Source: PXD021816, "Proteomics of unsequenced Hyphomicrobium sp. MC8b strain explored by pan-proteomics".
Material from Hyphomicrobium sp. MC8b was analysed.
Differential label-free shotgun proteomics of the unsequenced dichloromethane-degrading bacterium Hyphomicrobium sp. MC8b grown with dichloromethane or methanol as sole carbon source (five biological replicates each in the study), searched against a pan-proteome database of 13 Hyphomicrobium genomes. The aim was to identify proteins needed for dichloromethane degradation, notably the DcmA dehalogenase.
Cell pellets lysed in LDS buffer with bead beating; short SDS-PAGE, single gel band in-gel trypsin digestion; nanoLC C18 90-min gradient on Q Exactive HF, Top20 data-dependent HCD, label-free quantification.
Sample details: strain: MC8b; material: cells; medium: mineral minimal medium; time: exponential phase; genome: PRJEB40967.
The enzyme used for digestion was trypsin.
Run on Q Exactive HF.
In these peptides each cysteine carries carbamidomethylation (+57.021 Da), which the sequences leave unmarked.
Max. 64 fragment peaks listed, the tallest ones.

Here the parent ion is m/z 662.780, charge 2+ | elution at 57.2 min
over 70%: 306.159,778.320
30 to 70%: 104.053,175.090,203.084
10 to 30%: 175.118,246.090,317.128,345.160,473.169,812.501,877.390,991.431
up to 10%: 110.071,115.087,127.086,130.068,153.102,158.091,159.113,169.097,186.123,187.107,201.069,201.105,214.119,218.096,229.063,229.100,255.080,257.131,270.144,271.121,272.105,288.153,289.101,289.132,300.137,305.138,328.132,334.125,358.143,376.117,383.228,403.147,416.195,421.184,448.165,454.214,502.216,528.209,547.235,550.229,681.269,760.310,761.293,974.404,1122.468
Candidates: {"MAMNVPMEDMR": 0.99}
Mods: none | Calculated monoisotopic mass: 1323.5444 Da | Explained intensity: 84% | Stretches of unproven order: M1-A2
Peak annotations:
ion	m/z
immonium M	104.053
y1-17	158.091
a2	175.090
y1	175.118
internal NV-28	186.123
internal PM-28	201.105
b2	203.084
internal NV	214.119
internal MN-28	218.096
internal PM	229.100
internal MN	246.090
y2-17	289.132
y2	306.159
internal AMN	317.128
b3	334.125
internal MNV	345.160
internal PME	358.143
internal MED	376.117
internal AMNV	416.195
y3	421.184
b4	448.165
internal PMED	473.169
b5	547.235
y4	550.229
y5	681.269
y6-18	760.310
y6-17	761.293
y6	778.320
y7	877.390
y8-17	974.404
y8	991.431
y9	1122.468